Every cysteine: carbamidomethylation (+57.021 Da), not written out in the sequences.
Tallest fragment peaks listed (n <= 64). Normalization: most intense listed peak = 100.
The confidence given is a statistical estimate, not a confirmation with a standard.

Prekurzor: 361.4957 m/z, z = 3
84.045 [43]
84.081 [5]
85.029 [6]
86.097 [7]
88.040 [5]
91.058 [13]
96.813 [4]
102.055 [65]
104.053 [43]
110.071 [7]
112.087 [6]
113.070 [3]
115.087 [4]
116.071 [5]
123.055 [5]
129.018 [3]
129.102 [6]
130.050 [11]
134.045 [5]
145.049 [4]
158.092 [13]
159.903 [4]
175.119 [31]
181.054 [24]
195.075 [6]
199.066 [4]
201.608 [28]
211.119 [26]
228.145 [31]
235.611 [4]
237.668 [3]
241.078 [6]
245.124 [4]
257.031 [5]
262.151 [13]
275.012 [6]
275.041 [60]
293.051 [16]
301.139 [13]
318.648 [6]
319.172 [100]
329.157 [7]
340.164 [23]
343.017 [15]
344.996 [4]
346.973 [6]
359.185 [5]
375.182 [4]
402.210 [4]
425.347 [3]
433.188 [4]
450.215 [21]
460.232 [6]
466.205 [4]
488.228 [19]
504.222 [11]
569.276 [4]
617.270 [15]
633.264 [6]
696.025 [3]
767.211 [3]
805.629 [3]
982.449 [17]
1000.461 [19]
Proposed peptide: ARM(ox)EEMGSR
Estimated probability: 0.75
Other candidates: ARMEEM(ox)GSR (confidence 0.25)
Same sequence; the site is what is uncertain.
Protein match: Apolipoprotein E (APOE, P02649); Protein positions: 234-242; Observed mass: 1081.465 Da
Assignments under the best match: 319.17 is y3, 102.06 is Imm-E, 104.05 is Imm-M, 84.05 is Imm-E-H2O, 228.15 is b2, 175.12 is y1, 211.12 is b2-NH3, 340.16 is p-CH4SO+++, 450.22 is y4, 262.15 is y2, 158.09 is y1-NH3, 504.22 is b4, 112.09 is Imm-R-NH3, 633.26 is b5, 375.18 is b3, 433.19 is y4-NH3, 245.12 is y2-NH3

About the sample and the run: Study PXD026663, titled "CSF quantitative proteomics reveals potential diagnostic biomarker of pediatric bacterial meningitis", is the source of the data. Origin (species): Homo sapiens. Recorded for this sample: material: cerebrospinal fluid. Cleaved with trypsin. Data acquired on Q Exactive. Processing: isotope clusters collapsed and converted to charge 1; other peaks left as measured.